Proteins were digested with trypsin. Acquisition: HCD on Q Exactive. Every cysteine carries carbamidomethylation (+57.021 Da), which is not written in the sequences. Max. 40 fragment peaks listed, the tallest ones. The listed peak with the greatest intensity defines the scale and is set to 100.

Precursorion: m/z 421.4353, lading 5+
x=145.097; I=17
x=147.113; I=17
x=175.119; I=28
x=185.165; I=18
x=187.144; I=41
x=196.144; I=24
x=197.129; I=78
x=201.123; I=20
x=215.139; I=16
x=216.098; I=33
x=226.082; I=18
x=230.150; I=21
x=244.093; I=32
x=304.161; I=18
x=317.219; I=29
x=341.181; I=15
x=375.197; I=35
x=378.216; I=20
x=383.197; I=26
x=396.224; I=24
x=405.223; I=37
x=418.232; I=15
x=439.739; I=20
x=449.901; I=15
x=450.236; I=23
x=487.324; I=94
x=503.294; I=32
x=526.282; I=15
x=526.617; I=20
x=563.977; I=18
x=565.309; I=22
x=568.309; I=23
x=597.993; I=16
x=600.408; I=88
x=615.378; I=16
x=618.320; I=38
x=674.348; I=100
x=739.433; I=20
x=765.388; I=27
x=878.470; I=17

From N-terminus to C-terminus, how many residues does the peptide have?
18 residues in total.

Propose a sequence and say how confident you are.
* QLATLTKPDKELFDKAER	99%

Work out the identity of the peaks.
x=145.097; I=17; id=unknown
x=147.113; I=17; id=unknown
x=175.119; I=28; id=y1+
x=185.165; I=18; id=unknown
x=187.144; I=41; id=unknown
x=196.144; I=24; id=unknown
x=197.129; I=78; id=unknown
x=201.123; I=20; id=unknown
x=215.139; I=16; id=unknown
x=216.098; I=33; id=unknown
x=226.082; I=18; id=unknown
x=230.150; I=21; id=unknown
x=244.093; I=32; id=unknown
x=304.161; I=18; id=y2+
x=317.219; I=29; id=unknown
x=341.181; I=15; id=int. KPD
x=375.197; I=35; id=y3+
x=378.216; I=20; id=unknown
x=383.197; I=26; id=y6++
x=396.224; I=24; id=b4-H2O+
x=405.223; I=37; id=unknown
x=418.232; I=15; id=unknown
x=439.739; I=20; id=y7++
x=449.901; I=15; id=y11+++
x=450.236; I=23; id=y11+++ isotope
x=487.324; I=94; id=unknown
x=503.294; I=32; id=y4+
x=526.282; I=15; id=y13+++
x=526.617; I=20; id=y13+++ isotope
x=563.977; I=18; id=y14+++
x=565.309; I=22; id=unknown
x=568.309; I=23; id=y9++
x=597.993; I=16; id=unknown
x=600.408; I=88; id=unknown
x=615.378; I=16; id=unknown
x=618.320; I=38; id=y5+
x=674.348; I=100; id=y11++
x=739.433; I=20; id=b7-NH3+
x=765.388; I=27; id=y6+
x=878.470; I=17; id=y7+

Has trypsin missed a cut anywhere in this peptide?
2 skipped, after K10 and K15.